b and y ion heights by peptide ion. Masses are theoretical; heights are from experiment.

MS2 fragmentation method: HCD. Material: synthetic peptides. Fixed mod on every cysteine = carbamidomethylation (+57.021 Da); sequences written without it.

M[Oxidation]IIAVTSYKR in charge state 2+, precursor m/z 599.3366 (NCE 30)
175.119;100 [y1]
261.127;460 [b2]
374.211;430 [b3]
377.216;10 [y6^2]
412.735;40 [y7^2]
445.248;120 [b4]
466.277;40 [y3]
469.277;170 [y8^2]
525.819;20 [y9^2]
544.316;30 [b5]
553.309;110 [y4]
654.357;420 [y5]
753.425;400 [y6]
824.462;1000 [y7]
937.547;930 [y8]
1050.631;50 [y9]

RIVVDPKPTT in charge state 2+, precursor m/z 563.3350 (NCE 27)
120.066;30 [y1]
221.113;20 [y2]
318.166;430 [y3]
453.282;30 [b8^2]
468.329;20 [b4]
503.806;50 [b9^2]
543.314;510 [y5]
583.356;1000 [b5]
680.409;20 [b6]
808.504;260 [b7]

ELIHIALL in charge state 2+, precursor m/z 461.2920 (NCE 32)
132.102;1000 [y1]
243.134;64 [b2]
245.186;256 [y2]
303.684;26 [b5^2]
356.218;13 [b3]
493.277;487 [b4]
566.366;38 [y5]
606.361;346 [b5]
677.398;718 [b6]
679.450;38 [y6]
790.482;115 [b7]

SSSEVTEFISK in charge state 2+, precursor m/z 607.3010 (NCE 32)
147.113;70 [y1]
175.071;330 [b2]
234.145;370 [y2]
262.103;40 [b3]
347.229;170 [y3]
362.697;20 [y6^2]
391.146;160 [b4]
412.232;30 [y7^2]
490.214;30 [b5]
494.297;240 [y4]
623.340;210 [y5]
724.388;1000 [y6]
823.456;690 [y7]
952.499;230 [y8]
1039.531;370 [y9]
1126.563;20 [y10]

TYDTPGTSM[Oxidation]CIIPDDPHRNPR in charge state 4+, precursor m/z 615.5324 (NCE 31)
175.119;30 [y1]
265.118;160 [b2]
272.172;20 [y2]
368.516;20 [y9^3]
380.145;120 [b3]
386.215;20 [y3]
388.717;1000 [y6^2]
446.231;330 [y7^2]
481.193;120 [b4]
546.261;20 [y13^3]
552.271;790 [y9^2]
575.272;10 [y14^3]
608.813;570 [y10^2]
660.312;250 [y17^3]
665.355;300 [y11^2]
736.315;20 [b7]
745.370;330 [y12^2]
776.427;110 [y6]
818.888;50 [y13^2]
862.404;40 [y14^2]
891.454;20 [y7]
941.438;20 [y16^2]
1130.413;20 [b10]

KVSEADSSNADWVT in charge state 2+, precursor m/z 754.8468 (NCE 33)
120.066;80 [y1]
219.134;320 [y2]
228.171;70 [b2]
315.203;40 [b3]
405.213;10 [y3]
444.245;80 [b4]
459.712;40 [b9^2]
495.230;80 [b10^2]
515.282;110 [b5]
552.744;50 [b11^2]
630.309;230 [b6]
645.784;170 [b12^2]
695.318;20 [b13^2]
717.341;80 [b7]
804.373;80 [b8]
918.416;100 [b9]
989.453;120 [b10]
1104.480;1000 [b11]
1290.560;150 [b12]

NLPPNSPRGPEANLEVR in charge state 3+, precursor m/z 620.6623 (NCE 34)
175.119;100 [y1]
228.134;50 [b2]
274.187;150 [y2]
325.187;40 [b3]
403.230;10 [y3]
438.738;40 [b8^2]
516.314;10 [y4]
570.810;20 [y10^2]
615.815;10 [b12^2]
619.336;50 [y11^2]
623.315;40 [b6]
630.357;10 [y5]
662.852;100 [y12^2]
701.394;40 [y6]
719.873;150 [y13^2]
720.367;90 [b7]
768.400;750 [y14^2]
816.926;1000 [y15^2]
984.511;40 [y9]

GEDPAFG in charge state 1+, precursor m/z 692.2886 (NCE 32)
187.071;60 [b2]
223.108;200 [y2]
294.145;50 [y3]
302.098;250 [b3]
391.198;1000 [y4]
399.151;260 [b4]
470.188;530 [b5]
506.225;120 [y5]
617.257;690 [b6]

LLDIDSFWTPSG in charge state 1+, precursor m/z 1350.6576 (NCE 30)
227.175;220 [b2]
260.124;1000 [y3]
342.202;980 [b3]
361.172;400 [y4]
455.286;100 [b4]
570.313;300 [b5]
657.345;210 [b6]
804.414;270 [b7]
990.493;260 [b8]
1091.541;610 [b9]